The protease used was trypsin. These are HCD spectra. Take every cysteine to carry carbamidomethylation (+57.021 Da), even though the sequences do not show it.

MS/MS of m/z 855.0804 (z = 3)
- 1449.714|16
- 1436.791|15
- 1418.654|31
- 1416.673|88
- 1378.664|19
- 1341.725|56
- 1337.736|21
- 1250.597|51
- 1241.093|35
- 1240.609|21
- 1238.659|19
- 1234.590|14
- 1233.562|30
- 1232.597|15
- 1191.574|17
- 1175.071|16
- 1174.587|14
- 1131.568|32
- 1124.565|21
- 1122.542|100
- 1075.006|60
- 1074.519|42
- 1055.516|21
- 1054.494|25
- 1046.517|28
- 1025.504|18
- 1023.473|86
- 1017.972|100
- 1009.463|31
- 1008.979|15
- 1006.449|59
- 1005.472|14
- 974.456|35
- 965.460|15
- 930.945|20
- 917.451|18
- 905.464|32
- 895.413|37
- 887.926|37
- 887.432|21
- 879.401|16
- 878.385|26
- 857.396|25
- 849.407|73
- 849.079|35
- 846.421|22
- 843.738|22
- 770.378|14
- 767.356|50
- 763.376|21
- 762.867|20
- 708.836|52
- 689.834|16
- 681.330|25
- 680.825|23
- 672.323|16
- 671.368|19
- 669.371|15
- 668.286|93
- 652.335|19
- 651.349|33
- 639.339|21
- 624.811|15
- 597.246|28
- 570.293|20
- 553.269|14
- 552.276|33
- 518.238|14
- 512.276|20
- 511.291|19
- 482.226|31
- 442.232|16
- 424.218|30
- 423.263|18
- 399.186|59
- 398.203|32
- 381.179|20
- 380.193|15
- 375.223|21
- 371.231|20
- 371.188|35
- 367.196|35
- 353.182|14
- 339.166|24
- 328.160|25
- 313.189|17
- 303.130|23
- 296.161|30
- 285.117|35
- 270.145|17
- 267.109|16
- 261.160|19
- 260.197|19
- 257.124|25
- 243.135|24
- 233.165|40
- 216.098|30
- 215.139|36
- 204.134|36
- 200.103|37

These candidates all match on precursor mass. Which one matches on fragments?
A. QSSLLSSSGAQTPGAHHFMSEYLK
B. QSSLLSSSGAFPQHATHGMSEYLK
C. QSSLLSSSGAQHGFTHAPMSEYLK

Answer: A

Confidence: 99%
Marked peaks:
ion	m/z
y(19)^2	1017.972
y(21)-17^2	1122.542
y(12)	1416.673
prec-17^3	849.407
b(4)-17	399.186
y(12)^2	708.836
y(20)^2	1074.519
y(16)^2 13C	887.926
y(18)^2	974.456
b(3)-18	285.117
prec-18^3	849.079
b(4)-18	398.203
y(19)-17^2	1009.463
b(2)	216.098
b(11)	1046.517
y(8)	1054.494
internal GAQ	257.124
b(3)	303.130
y(16)^2	887.432
y(5)	639.339
b(5)-17	512.276
y(17)^2	930.945
y(2)	260.197
b(5)-18	511.291
y(3)	423.263
y(7)	917.451
y(9)	1191.574
y(18)-18^2	965.460
y(19)-18^2	1008.979
y(22)^2	1174.587
y(6)	770.378